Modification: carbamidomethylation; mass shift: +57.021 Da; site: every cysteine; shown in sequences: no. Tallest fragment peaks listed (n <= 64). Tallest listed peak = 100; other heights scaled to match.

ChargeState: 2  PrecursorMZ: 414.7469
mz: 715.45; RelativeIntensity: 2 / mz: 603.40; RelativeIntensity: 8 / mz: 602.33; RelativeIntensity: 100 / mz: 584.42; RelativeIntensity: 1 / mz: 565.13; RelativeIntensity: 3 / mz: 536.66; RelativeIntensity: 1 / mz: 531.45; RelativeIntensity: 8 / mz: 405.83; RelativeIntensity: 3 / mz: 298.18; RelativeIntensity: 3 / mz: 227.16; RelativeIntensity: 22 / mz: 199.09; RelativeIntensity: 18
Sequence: LLAGETPK - 90%
Mods: none; Chemical formula: C37H65N9O12; Matched intensity: 97%; Protein match: Substrate-binding domain-containing protein (GFL91_19250, A0A4R0BVA6)
Annotated peaks:
* 602.33 = y6
* 227.16 = b2
* 199.09 = a2
* 531.45 = y5
* 603.40 = y6 isotope
* 405.83 = precursor-H2O^2
* 298.18 = b3
* 715.45 = y7
* 584.42 = y6-H2O

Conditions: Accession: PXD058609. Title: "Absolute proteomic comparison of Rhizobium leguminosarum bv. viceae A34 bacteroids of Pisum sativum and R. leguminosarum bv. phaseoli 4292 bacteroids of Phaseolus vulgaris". Protein digestion was performed with trypsin. Note that the data were acquired on LTQ Orbitrap with CID fragmentation. The fragment scans are low resolution (about ±0.5 m/z).